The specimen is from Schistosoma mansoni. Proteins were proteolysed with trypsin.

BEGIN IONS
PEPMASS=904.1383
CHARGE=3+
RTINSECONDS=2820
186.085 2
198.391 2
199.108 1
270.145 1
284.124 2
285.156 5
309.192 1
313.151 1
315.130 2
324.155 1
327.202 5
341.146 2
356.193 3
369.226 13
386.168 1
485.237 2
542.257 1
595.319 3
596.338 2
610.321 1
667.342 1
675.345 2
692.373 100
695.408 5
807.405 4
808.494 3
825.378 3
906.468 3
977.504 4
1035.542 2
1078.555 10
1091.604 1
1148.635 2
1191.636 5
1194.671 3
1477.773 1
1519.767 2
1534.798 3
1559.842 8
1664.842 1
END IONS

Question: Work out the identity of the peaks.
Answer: 692.373 is y6; 369.226 is y3; 1078.555 is y10; 1559.842 is y15; 285.156 is b3; 327.202 is int. PTK; 1191.636 is y11; 807.405 is y7; 977.504 is y9; 825.378 is b9; 595.319 is y5; 906.468 is y8; 356.193 is b4; 1519.767 is b16; 596.338 is int. PTKPTA; 675.345 is b14++; 284.124 is int. EGP; 315.130 is int. NAE; 485.237 is b5; 341.146 is int. EGPG; 610.321 is int. PGEPTK; 270.145 is int. PTA; 199.108 is int. PT; 309.192 is int. PTK-H2O; 542.257 is b6; 324.155 is int. PPE

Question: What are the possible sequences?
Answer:
1. AVNAEGPGEPTKPTAVITAVDPPEPPR (prob. 0.99)

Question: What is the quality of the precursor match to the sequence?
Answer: From the calculated m/z, 904.1397, an error of -1.6 ppm follows.

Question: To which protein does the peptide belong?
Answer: non-specific serine/threonine protein kinase (A0A5K4ELN3), residues 1920 to 1946 (other genes whose proteins hold it: 1).

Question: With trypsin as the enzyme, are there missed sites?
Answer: No, none.

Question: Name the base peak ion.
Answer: m/z 692.373 is y6: the last 6 residues (PPEPPR), charge 1+.